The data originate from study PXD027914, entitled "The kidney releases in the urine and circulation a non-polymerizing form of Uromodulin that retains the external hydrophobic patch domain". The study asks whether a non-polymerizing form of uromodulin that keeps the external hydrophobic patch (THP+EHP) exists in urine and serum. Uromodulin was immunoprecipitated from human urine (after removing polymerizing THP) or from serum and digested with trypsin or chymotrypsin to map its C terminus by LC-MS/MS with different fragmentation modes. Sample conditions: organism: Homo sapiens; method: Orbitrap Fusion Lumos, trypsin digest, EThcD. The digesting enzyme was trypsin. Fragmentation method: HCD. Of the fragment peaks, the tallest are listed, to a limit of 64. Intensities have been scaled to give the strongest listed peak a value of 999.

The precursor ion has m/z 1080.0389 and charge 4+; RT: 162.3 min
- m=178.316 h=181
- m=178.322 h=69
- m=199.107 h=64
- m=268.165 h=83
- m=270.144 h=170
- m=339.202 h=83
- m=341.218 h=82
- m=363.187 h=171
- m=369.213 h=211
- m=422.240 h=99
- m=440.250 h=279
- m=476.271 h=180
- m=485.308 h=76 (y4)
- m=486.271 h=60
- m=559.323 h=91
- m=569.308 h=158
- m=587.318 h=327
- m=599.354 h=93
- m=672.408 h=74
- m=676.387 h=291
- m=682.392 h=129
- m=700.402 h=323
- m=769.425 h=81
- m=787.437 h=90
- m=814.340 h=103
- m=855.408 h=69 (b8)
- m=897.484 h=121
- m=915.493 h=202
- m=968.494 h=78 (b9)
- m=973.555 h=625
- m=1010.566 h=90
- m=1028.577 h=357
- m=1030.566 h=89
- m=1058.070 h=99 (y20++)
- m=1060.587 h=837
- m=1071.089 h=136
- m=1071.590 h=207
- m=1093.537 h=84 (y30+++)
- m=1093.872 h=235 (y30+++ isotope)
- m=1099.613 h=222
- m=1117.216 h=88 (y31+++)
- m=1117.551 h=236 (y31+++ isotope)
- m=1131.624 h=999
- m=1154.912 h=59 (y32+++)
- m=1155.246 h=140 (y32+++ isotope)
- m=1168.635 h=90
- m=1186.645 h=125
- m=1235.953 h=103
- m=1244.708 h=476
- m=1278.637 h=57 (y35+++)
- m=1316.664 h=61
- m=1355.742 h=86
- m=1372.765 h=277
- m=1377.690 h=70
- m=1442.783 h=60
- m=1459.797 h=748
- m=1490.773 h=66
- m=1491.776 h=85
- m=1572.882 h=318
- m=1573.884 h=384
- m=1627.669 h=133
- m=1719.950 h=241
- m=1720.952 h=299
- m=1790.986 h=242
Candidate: GDPTLEELLAGC[Carbamidomethyl]YRPQSAEDPVGALQHAYDLLGASHPLQK, low
Measured neutral mass: 4316.126 Da
Apparently also in the isolation window: TPAVAFLSQLASPTVSILSEK (2+), giving 199.107 b2, 270.144 b3, 363.187 y3, 369.213 b4, 440.250 b5, 476.271 y4, 587.318 b6, 676.387 y6, 700.402 b7, 787.437 b8, 915.493 b9, 973.555 y9, 1028.577 b10, 1060.587 y10, 1099.613 b11, 1131.624 y11, 1186.645 b12, 1244.708 y12, 1372.765 y13, 1459.797 y14, 1572.882 y15, 1719.950 y16, 1790.986 y17